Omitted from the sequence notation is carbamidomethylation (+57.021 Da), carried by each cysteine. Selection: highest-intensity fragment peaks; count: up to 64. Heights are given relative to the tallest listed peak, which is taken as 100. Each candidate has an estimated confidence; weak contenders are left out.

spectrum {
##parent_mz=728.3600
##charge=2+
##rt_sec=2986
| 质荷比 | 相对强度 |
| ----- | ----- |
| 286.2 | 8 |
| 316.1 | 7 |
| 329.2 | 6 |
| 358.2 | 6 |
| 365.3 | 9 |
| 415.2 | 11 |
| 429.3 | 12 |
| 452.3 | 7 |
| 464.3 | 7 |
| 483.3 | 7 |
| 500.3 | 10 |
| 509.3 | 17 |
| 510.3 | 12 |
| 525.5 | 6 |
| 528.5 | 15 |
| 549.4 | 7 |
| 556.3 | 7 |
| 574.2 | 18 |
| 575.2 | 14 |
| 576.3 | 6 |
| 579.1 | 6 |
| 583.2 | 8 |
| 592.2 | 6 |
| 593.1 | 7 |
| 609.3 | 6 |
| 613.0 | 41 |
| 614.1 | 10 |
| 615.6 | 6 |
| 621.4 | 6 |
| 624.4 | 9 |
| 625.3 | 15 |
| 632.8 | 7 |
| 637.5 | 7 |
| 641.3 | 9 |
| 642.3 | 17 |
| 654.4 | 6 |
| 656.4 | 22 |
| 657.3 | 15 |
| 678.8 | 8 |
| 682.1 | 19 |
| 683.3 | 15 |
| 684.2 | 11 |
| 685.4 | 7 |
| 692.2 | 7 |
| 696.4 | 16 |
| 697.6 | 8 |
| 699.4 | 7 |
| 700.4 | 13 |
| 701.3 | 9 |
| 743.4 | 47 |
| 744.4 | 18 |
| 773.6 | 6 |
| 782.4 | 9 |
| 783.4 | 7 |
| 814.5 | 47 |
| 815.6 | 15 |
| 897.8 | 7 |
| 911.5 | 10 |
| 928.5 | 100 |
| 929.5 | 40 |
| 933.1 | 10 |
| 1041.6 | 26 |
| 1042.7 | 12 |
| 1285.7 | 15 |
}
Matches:
* VADEINASFGSFAK: 99%
Modified residues: none
Theoretical neutral mass: 1454.7042 Da
Mass error: +0.9 ppm
Share of listed intensity explained: 56%
Bond coverage: 11 of 13
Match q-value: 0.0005
Measured neutral mass: 1454.705 Da
What each peak is: 365.3 = y3, 452.3 = y4, 509.3 = y5, 656.4 = y6, 743.4 = y7, 814.5 = y8, 928.5 = y9, 1041.6 = y10, 1285.7 = y12, 678.8 = y13++, 286.2 = b3, 415.2 = b4, 642.3 = b6, 911.5 = y9-NH3, 624.4 = b6-H2O, 625.3 = b6-NH3, 696.4 = b7-NH3, 782.4 = b8-H2O, 500.3 = a5, 697.6 = b7-NH3 iso1, 744.4 = y7 iso1, 815.6 = y8 iso1, 929.5 = y9 iso1, 1042.7 = y10 iso1

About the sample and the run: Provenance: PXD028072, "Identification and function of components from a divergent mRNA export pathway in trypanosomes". The sample is from Trypanosoma cruzi Dm28c. The study looks for protein interactors of the mRNA export factors TcSub2 and TceIF4AIII in Trypanosoma cruzi, to find new parts of the trypanosome mRNA maturation and export machinery. Each bait purification is paired with a wild-type control purification. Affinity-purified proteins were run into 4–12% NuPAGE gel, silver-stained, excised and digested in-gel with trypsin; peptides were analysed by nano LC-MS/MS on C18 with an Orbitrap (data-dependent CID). Sample conditions: strain: Dm28c; genotype: wild type. The protease used was trypsin. Which instrument? LTQ Orbitrap XL ETD. Expect fragment mass errors of up to 0.5 m/z.